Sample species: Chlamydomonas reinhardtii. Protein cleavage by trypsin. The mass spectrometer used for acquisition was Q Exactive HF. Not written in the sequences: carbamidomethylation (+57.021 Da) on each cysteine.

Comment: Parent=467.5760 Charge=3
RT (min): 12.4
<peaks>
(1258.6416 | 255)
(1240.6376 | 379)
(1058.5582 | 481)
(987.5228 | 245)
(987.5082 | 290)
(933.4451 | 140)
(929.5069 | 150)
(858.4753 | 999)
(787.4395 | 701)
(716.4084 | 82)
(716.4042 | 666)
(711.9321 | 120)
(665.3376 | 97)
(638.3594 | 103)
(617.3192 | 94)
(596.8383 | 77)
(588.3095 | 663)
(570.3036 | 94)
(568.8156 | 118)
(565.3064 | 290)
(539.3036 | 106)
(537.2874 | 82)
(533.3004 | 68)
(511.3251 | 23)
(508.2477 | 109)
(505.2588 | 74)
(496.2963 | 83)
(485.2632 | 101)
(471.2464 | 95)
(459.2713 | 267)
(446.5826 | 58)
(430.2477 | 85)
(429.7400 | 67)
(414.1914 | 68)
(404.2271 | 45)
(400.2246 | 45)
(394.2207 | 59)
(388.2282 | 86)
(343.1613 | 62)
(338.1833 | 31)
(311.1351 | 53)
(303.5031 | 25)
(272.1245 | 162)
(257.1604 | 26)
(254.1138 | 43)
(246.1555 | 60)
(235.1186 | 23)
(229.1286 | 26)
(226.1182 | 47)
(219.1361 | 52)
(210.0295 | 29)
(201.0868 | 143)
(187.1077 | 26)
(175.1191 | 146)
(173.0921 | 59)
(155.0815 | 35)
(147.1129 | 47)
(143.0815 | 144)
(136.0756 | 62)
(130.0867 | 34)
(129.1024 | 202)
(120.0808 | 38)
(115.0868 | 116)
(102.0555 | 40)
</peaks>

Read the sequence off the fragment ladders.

The 3+ precursor ion, m/z 467.5760, has neutral mass 1399.706 Da.

y ions read from the C-terminal end; the starting point is water plus a proton (19.018):
y1 175.1191: +156.1013 = R
y2 246.1555: +71.0364 = A
y4 388.2282: +142.0727 = tentatively A + A
y5 459.2713: +71.0431 = A
y6 588.3095: +129.0382 = E
y7 716.4042: +128.0947 = K
y8 787.4395: +71.0353 = A
y9 858.4753: +71.0358 = A
y10 987.5228: +129.0475 = E
y11 1058.5582: +71.0354 = A
y13 1258.6416: +200.0834 = perhaps A + E (order unknown)
Final y -> MH+: 142.07 = tentatively A + A

The b series is read from the N-terminus and starts from a proton (1.007):
b2 143.0815: +142.0742 = tentatively A + A
b3 272.1245: +129.0430 = E
b4 343.1613: +71.0368 = A
b5 414.1914: +71.0301 = A

These steps get as far as {142.0742}EAAEAAKEA{142.0727}AR, leaving the gaps open.

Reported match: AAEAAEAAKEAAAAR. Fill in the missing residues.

Gap 142.0742 -> AA (142.074)
Gap 142.0727 -> AA (142.074)
Whole peptide: calculated 1399.706 Da, measured 1399.706.

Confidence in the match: 99%
What each peak is:
| m/z | ion |
|---|---|
| 102.0555 | immonium E |
| 115.0868 | a2 |
| 143.0815 | b2 |
| 173.0921 | int AE-CO |
| 175.1191 | y1 |
| 201.0868 | int AE |
| 229.1286 | y2-NH3 |
| 246.1555 | y2 |
| 254.1138 | b3-H2O |
| 272.1245 | b3 |
| 343.1613 | b4 |
| 388.2282 | y4 |
| 394.2207 | y8^2+ |
| 414.1914 | b5 |
| 429.7400 | y9^2+ |
| 459.2713 | y5 |
| 485.2632 | y10-H2O^2+ |
| 565.3064 | y12^2+ |
| 570.3036 | y6-H2O |
| 588.3095 | y6 |
| 665.3376 | y14^2+ |
| 716.4042 | y7 |
| 787.4395 | y8 |
| 858.4753 | y9 |
| 987.5228 | y10 |
| 1058.5582 | y11 |
| 1240.6376 | y13-H2O |
| 1258.6416 | y13 |